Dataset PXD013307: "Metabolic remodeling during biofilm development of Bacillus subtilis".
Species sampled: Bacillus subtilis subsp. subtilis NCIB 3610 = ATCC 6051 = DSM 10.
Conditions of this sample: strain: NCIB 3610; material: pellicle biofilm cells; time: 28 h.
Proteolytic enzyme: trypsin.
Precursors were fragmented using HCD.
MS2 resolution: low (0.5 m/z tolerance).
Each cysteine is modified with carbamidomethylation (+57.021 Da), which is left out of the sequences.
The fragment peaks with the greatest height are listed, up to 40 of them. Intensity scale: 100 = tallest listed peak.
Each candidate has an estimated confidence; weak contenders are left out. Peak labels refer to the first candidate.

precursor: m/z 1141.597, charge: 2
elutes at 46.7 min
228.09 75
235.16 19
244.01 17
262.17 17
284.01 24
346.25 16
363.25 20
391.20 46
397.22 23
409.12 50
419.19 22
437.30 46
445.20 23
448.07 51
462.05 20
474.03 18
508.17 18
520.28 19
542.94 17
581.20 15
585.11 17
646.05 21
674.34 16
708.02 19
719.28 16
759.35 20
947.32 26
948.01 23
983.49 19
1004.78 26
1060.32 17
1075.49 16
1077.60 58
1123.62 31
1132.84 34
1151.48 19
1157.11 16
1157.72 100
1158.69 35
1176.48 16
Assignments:
* 244.01 = y2-H2O+
* 262.17 = y2+
* 409.12 = y3+
* 419.19 = b4-H2O+
* 437.30 = b4+
* 508.17 = y4+
* 1075.49 = b10+
* 1132.84 = p-H2O++
* 1176.48 = b11+
Suggested sequence: VVTHPAEVLETPAETVTVFDK (confidence 90%)
Molecular formula: C103H164N24O34 | Theoretical neutral mass: 2281.1842 Da | Explained intensity: 21% | Bonds covered: 6 of 20 | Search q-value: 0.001 | Neutral mass: 2281.179 Da | Residues the ladder does not order: V1-H4, P5-E10, P12-T17, D20-K21